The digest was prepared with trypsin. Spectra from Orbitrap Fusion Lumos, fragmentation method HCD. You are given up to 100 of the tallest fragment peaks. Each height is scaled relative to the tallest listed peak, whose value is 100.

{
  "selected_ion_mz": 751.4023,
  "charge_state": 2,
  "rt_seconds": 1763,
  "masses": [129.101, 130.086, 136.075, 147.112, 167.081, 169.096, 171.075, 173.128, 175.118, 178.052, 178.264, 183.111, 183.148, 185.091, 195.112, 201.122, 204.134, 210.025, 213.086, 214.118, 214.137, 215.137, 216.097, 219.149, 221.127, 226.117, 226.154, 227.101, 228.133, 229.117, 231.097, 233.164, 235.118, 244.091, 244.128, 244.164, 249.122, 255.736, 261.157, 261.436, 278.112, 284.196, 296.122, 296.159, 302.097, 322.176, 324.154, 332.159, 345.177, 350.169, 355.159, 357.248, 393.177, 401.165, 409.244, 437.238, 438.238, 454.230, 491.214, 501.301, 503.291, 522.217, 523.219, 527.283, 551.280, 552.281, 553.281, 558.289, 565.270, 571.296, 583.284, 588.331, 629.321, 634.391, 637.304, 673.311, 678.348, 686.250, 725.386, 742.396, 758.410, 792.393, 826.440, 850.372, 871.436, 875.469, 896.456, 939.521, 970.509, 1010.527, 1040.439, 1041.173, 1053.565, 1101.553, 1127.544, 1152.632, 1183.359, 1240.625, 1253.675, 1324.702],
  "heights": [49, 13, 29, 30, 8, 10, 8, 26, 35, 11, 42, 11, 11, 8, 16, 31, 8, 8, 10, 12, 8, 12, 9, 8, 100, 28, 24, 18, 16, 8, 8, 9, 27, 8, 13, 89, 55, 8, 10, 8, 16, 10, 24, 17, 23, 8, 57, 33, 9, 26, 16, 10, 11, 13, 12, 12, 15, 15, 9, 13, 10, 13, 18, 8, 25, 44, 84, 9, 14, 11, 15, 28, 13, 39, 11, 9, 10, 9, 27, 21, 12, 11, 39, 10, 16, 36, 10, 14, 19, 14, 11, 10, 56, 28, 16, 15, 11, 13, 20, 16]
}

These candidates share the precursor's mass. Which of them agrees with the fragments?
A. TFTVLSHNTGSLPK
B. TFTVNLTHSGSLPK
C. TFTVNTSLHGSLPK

The answer is B. The counts of b and y ions that match are 11 for A, 15 for B and 12 for C.

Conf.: 99%
Ions assigned:
129.101: y1-H2O
130.086: y1-NH3
147.112: y1
221.127: a2
226.154: y2-H2O
244.164: y2
249.122: b2
322.176: a3
332.159: b3-H2O
345.177: int. SGSL
350.169: b3
357.248: y3
501.301: y5
527.283: y10^2
588.331: y6
678.348: b13^2
725.386: y7
742.396: prec-H2O^2
826.440: y8
896.456: b8-H2O
939.521: y9
1053.565: y10
1127.544: b11-H2O
1152.632: y11
1240.625: b12-H2O
1253.675: y12